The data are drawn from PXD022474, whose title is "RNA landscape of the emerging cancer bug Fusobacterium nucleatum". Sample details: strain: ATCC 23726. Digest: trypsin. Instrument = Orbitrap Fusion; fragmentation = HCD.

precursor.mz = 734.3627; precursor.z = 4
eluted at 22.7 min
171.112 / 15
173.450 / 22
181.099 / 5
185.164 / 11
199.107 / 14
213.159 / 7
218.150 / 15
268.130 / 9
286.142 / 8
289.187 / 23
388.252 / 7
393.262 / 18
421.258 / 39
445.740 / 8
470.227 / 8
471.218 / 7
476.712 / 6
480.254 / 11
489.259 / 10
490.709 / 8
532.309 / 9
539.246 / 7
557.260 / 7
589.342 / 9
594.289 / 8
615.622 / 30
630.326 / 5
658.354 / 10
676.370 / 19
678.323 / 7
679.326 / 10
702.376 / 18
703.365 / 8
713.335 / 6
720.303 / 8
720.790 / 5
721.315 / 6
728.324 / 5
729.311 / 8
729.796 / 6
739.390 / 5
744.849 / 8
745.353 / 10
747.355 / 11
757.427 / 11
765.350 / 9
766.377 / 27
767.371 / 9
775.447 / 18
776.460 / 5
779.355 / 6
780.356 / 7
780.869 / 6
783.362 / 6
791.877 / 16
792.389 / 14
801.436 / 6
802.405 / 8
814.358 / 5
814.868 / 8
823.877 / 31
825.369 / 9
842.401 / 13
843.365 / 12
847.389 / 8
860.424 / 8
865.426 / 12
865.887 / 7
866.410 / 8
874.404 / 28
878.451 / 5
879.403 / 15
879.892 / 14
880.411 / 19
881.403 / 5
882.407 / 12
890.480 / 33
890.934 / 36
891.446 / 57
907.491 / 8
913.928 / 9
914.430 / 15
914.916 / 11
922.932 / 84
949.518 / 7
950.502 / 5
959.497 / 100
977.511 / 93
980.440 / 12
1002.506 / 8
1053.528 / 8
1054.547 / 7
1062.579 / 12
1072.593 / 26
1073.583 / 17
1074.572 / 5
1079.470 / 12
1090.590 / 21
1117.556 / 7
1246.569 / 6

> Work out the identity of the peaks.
{"218.150": "y2 +AK", "289.187": "y3 +A", "388.252": "y4 +V", "532.309": "y6 +GS", "766.377": "y8 +SM(ox)", "1002.506": "y10 +HV", "1246.569": "y12 +ED", "744.849": "y14(2+) +NQ", "780.356": "y15(2+) +A", "823.877": "y16(2+) +S", "874.404": "y17(2+) +T", "922.932": "y18(2+) +P", "615.622": "y18(3+)", "213.159": "b2 +VL", "421.258": "b4 +AH", "589.342": "b6 +PA", "676.370": "b7 +S", "775.447": "b8 +V", "890.480": "b9 +D", "445.740": "b9(2+)", "977.511": "b10 +S", "489.259": "b10(2+)", "1090.590": "b11 +I", "702.376": "y8-CH4SO", "1053.528": "y11-CH4SO", "791.877": "y16-CH4SO(2+)", "814.868": "y16-H2O(2+)", "842.401": "y17-CH4SO(2+)", "865.887": "y17-NH3(2+)", "890.934": "y18-CH4SO(2+)", "913.928": "y18-H2O(2+)", "914.430": "y18-NH3(2+)", "757.427": "b8-H2O", "959.497": "b10-H2O", "480.254": "b10-H2O(2+)", "1072.593": "b11-H2O", "185.164": "a2", "393.262": "a4", "171.112": "int VA", "181.099": "int PT-H2O", "199.107": "int PT", "268.130": "int PTS-H2O", "286.142": "int PTS", "470.227": "int PASVD", "471.218": "int PTSAN", "557.260": "int PASVDS", "745.353": "y14(2+) iso1"}

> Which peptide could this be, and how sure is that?
VLAHPASVDSIPTSANQEDHVSM(ox)GSVAAK (99%)

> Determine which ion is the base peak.
m/z 959.497 is assigned as b10-H2O, that is, the first 10 residues (VLAHPASVDS), charge 1+ after loss of water.